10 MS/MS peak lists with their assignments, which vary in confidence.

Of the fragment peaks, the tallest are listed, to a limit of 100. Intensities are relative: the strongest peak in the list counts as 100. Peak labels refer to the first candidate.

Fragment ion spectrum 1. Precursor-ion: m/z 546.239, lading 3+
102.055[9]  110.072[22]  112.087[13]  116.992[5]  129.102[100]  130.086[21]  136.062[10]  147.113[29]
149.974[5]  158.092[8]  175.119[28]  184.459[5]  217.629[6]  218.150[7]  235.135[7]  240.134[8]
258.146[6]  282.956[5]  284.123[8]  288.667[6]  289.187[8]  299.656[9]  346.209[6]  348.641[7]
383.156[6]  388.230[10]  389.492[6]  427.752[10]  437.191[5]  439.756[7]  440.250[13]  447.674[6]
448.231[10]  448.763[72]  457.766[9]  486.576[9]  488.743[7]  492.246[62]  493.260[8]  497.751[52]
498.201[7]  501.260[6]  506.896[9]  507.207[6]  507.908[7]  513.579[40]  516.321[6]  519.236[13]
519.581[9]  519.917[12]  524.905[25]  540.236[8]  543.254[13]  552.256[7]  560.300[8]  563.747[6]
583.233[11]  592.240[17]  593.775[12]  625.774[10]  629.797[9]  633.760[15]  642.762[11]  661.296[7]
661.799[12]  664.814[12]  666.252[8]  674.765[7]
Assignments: 147.113 = y1; 218.150 = y2; 289.187 = y3; 284.123 = b4²⁺; 348.641 = b5²⁺; 507.207 = b8²⁺; 674.765 = b11²⁺; 129.102 = y1-H2O; 130.086 = y1-NH3; 560.300 = y6-CH4SO; 235.135 = b4-H3PO4²⁺; 299.656 = b5-H3PO4²⁺; 383.156 = b6-H2O²⁺; 447.674 = b7-H2O²⁺; 498.201 = b8-H2O²⁺; 552.256 = b10-H3PO4²⁺; 592.240 = b10-H2O²⁺; 625.774 = b11-H3PO4²⁺; 666.252 = b11-NH3²⁺; 661.296 = b12-H3PO4²⁺; 513.579 = prec-H3PO4³⁺; 524.905 = prec-CH4SO³⁺; 540.236 = prec-H2O³⁺; 102.055 = immonium E; 112.087 = immonium R-NH3
Peptide candidates: {"RSRS[Phospho]ESETSTM[Oxidation]AAK": 0.50, "RS[Phospho]RSESETSTM[Oxidation]AAK": 0.35}
Same sequence; the site is what is uncertain.
Organism: Homo sapiens

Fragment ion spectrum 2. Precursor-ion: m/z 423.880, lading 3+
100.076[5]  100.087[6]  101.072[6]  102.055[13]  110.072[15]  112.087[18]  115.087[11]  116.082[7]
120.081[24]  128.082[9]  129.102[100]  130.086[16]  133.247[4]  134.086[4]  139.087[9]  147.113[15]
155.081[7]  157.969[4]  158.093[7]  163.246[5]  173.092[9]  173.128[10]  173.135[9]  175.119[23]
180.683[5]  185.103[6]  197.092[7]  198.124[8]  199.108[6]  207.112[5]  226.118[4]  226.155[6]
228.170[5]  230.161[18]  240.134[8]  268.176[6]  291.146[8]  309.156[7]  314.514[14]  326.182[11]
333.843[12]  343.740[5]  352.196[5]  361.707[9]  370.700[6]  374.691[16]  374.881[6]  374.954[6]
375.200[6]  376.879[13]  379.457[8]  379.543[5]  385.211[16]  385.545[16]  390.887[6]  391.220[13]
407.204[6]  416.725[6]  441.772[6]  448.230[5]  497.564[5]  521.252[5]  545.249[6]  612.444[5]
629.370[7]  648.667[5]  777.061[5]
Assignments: none made
Peptide candidates: no confident match

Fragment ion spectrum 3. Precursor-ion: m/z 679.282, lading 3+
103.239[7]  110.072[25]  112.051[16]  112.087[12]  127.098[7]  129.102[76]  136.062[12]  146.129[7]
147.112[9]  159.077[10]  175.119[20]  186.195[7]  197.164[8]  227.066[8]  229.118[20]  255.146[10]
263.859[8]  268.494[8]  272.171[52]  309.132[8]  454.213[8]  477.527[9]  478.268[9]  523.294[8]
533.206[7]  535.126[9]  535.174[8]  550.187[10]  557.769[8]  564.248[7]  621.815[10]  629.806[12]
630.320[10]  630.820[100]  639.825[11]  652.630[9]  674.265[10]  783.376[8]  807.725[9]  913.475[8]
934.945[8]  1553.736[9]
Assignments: none made
Peptide candidates: no peptide assigned

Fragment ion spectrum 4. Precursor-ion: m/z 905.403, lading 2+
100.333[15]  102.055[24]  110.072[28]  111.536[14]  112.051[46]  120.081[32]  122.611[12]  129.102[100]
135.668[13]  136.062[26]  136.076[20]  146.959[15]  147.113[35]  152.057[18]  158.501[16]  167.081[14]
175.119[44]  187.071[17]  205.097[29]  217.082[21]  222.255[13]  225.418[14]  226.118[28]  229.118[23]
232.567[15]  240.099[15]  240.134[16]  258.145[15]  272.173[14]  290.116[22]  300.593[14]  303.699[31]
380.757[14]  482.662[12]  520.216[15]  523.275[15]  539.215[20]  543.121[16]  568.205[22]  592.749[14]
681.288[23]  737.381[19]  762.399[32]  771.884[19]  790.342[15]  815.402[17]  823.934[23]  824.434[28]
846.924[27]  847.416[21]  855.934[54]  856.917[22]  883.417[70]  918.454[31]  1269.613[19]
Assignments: none made
Peptide candidates: none found

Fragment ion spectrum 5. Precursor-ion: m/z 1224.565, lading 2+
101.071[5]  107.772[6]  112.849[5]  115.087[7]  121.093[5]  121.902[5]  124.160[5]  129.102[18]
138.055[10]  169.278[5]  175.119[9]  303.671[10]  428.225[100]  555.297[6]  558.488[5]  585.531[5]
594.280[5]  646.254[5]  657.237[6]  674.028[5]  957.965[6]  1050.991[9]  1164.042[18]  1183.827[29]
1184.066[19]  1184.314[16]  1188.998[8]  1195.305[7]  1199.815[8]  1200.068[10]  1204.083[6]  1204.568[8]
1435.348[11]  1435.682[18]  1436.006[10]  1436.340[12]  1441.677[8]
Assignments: none made
Peptide candidates: unassigned

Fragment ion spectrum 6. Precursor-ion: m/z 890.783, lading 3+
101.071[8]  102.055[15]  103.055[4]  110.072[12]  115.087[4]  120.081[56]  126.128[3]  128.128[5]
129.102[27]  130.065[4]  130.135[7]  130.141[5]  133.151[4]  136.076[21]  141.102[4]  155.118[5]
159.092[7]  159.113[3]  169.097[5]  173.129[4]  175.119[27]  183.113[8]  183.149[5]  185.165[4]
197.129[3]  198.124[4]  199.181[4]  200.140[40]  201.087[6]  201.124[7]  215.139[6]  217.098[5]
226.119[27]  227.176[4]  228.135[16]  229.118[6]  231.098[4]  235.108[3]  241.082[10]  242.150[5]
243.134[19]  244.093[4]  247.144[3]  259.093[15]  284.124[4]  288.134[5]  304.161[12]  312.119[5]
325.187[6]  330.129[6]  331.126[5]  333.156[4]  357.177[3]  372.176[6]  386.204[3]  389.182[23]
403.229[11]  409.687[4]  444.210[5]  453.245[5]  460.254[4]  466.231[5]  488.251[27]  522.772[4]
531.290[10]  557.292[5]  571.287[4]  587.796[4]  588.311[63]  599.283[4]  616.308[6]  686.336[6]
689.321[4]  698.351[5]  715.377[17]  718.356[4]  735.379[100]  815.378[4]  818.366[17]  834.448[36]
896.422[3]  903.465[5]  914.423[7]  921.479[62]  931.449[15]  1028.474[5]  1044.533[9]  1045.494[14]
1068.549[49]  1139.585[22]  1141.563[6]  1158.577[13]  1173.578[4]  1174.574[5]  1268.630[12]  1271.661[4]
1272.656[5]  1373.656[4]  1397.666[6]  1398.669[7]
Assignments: none made
Peptide candidates: none found

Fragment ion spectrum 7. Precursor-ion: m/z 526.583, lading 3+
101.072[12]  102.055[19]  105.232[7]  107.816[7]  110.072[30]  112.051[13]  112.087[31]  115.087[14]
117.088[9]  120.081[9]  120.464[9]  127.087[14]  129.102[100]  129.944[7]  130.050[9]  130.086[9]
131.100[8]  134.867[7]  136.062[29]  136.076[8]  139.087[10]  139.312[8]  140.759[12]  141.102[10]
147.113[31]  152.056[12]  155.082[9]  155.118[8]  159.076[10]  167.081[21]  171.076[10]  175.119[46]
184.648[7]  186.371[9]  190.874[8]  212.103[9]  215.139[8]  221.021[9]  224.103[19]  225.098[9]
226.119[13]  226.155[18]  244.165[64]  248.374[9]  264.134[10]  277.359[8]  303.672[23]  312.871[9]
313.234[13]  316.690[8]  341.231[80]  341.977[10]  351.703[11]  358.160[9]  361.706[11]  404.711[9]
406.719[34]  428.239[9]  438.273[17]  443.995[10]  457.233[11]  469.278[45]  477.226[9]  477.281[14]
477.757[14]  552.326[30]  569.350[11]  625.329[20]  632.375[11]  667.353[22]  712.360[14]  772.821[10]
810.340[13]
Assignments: none made
Peptide candidates: unidentified

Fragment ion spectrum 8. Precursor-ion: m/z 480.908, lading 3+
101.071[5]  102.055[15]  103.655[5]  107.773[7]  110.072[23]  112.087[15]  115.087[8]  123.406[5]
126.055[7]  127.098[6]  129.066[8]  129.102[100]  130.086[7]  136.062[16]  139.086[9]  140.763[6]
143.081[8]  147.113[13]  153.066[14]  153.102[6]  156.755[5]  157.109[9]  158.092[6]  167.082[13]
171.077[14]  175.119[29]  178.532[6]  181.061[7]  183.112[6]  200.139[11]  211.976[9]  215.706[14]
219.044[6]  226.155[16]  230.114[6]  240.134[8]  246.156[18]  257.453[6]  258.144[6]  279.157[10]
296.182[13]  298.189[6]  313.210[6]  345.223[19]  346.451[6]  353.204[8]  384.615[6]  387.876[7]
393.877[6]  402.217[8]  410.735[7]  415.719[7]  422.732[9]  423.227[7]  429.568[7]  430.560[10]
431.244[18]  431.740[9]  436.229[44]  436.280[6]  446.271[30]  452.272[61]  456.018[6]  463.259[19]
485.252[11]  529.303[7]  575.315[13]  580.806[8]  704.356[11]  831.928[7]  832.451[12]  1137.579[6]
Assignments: none made
Peptide candidates: unassigned

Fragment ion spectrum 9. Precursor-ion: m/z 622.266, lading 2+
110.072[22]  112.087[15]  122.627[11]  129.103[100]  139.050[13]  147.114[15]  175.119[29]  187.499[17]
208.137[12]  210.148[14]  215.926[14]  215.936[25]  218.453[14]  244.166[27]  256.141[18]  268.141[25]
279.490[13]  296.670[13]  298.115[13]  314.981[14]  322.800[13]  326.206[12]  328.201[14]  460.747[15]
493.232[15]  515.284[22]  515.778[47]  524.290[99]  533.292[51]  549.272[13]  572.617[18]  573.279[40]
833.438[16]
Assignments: none made
Peptide candidates: unassigned

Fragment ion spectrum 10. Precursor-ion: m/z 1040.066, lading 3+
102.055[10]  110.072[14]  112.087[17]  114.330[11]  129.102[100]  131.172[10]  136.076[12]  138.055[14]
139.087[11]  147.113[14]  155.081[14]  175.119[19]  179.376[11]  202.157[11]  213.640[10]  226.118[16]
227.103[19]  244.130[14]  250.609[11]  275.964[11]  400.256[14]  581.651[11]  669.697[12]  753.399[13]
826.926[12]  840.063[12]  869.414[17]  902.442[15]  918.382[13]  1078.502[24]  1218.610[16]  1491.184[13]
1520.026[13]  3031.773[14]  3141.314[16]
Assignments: none made
Peptide candidates: unassigned

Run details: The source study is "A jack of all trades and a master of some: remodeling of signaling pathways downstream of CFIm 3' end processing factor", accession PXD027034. The sample was prepared from Homo sapiens. Spectra from Q Exactive HF.